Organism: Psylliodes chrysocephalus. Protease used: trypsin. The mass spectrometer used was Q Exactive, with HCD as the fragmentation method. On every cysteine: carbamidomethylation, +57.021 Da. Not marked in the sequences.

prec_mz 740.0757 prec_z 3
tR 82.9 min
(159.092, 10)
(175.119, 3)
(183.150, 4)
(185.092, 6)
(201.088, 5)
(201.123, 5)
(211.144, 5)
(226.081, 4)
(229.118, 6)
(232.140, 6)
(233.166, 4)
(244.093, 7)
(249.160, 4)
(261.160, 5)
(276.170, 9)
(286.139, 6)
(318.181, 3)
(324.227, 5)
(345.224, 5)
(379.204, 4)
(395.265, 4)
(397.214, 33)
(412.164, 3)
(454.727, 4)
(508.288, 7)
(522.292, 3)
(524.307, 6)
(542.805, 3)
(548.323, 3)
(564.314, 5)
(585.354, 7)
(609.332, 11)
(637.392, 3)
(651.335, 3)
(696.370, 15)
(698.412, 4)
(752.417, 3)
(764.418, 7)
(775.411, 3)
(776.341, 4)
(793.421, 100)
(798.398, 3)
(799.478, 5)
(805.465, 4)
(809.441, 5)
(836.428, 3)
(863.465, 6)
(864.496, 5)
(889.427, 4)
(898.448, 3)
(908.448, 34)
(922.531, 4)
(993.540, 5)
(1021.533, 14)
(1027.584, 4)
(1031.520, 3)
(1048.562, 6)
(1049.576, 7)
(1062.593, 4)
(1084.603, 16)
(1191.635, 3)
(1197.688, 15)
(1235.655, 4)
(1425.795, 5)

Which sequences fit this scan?
1. FKPILAELDGLLDPSTYIGR, probability 99%

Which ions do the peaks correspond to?
- 793.421: y7
- 908.448: y8
- 397.214: y7++
- 1084.603: b10
- 1197.688: b11
- 696.370: y6
- 1021.533: y9
- 609.332: y5
- 276.170: b2
- 508.288: y4
- 185.092: int. PS
- 229.118: int. LD
- 286.139: int. LDG
- 524.307: int. PILAE
- 232.140: y2
- 201.088: int. AE
- 201.123: int. LD-CO
- 345.224: y3
- 1425.795: b13
- 799.478: b7
- 211.144: int. PI
- 324.227: int. PIL
- 183.150: int. PI-CO
- 1027.584: b9
- 454.727: y8++
- 395.265: int. PILA
- 637.392: int. PILAEL
- 542.805: b10++
- 1191.635: y11
- 175.119: y1
- 775.411: y7-H2O